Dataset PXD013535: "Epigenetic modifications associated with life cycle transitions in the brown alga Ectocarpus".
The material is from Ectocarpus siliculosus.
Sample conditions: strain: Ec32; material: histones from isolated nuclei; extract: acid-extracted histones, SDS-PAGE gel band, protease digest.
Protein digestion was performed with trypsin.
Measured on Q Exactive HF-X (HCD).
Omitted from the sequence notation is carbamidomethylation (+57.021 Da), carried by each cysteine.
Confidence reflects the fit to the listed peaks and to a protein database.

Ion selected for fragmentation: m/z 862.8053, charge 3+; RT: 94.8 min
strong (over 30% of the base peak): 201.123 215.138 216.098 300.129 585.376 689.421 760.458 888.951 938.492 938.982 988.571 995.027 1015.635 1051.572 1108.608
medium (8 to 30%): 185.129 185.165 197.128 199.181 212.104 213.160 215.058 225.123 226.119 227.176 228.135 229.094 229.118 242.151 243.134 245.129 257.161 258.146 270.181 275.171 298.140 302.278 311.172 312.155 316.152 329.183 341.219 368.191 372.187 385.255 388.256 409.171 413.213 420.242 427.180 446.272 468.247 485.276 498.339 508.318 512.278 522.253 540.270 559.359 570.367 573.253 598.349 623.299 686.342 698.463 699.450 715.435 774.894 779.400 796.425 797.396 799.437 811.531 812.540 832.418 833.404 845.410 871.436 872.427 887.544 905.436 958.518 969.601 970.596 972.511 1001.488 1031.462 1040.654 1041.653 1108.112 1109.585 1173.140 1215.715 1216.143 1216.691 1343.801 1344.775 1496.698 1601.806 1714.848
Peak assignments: 275.171 -> y2 | 388.256 -> y3 | 972.511 -> y8 | 774.894 -> y12²⁺ | 832.418 -> y13²⁺ | 888.951 -> y14²⁺ | 938.492 -> y15²⁺ | 995.027 -> y16²⁺ | 1051.572 -> y17²⁺ | 1108.112 -> y18²⁺ | 372.187 -> b4 | 485.276 -> b5 | 598.349 -> b6 | 257.161 -> y2-H2O | 258.146 -> y2-NH3 | 226.119 -> b3-H2O | 468.247 -> b5-NH3 | 799.437 -> b14-NH3²⁺ | 311.172 -> internal SQL-H2O | 329.183 -> internal SQL | 1108.608 -> y18²⁺+i
Best candidate: GVSQLILVLDEQYRPMLQDLQK (90%)
Modifications: none
Share of listed intensity explained: 28%
Protein's organism: Ectocarpus siliculosus
Observed mass: 2585.394 Da